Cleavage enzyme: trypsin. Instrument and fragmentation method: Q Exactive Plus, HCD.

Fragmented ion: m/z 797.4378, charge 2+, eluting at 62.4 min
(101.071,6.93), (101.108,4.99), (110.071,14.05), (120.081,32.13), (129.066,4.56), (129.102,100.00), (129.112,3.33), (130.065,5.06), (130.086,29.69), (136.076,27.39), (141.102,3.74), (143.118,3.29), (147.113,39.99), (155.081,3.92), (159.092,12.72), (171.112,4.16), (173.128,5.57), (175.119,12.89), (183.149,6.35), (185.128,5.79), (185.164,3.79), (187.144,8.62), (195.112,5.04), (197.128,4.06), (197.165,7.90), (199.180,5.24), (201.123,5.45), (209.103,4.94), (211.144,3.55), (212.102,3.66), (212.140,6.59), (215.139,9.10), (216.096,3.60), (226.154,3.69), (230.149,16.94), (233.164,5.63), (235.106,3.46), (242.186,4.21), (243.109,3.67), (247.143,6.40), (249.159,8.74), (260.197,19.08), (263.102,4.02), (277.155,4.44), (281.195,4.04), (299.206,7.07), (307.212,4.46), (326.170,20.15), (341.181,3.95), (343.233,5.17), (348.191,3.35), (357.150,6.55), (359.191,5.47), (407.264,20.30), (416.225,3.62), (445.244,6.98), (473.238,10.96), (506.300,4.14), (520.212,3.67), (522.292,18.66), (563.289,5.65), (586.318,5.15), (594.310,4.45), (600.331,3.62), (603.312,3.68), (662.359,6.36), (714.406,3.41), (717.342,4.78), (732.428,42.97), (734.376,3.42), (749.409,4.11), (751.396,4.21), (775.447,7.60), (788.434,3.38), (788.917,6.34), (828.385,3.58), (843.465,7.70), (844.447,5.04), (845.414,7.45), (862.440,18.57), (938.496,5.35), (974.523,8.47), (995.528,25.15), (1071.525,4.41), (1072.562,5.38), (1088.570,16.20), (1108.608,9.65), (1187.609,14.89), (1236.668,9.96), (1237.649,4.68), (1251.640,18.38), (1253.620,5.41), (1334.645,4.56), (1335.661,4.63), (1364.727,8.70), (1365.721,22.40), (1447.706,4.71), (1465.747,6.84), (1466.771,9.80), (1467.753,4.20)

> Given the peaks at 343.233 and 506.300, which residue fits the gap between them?
Observed 163.067, residue mass 163.063, matched to tyrosine (Y).

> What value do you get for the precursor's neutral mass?
First m/z − 1.00728, then × 2: 1592.861 Da.

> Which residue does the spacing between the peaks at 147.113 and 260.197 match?
Difference 113.084, in line with leucine or isoleucine (L/I) (residue mass 113.084).

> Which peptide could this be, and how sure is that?
KTLYNNQPIDFLK (prob. 99%)

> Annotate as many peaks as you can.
{"immonium Q": 101.071, "a1": 101.108, "immonium F": 120.081, "y1-18": 129.102, "y1-17": 130.086, "immonium Y": 136.076, "y1": 147.113, "internal PI-28": 183.149, "internal TL-28": 187.144, "internal TL-18": 197.128, "internal PI": 211.144, "b2-18": 212.140, "internal TL": 215.139, "b2": 230.149, "internal DF-28": 235.106, "y2-18": 242.186, "internal NQ": 243.109, "internal LY-28": 249.159, "y2": 260.197, "internal DF": 263.102, "internal LY": 277.155, "internal PID": 326.170, "b3": 343.233, "internal NNQ": 357.150, "y3": 407.264, "internal PIDF": 473.238, "b4": 506.300, "internal YNNQ": 520.212, "y4": 522.292, "b10(2+)": 594.310, "b5-17": 603.312, "y6-18": 714.406, "y6": 732.428, "b6": 734.376, "precursor-18(2+)": 788.434, "precursor-17(2+)": 788.917, "y7-17": 843.465, "b7-17": 845.414, "b7": 862.440, "y8": 974.523, "b9": 1072.562, "y9": 1088.570, "b10": 1187.609, "y10": 1251.640, "y11": 1364.727, "y12": 1465.747}

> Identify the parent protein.
Bleomycin hydrolase (BLMH, Q13867), residues 297 to 309.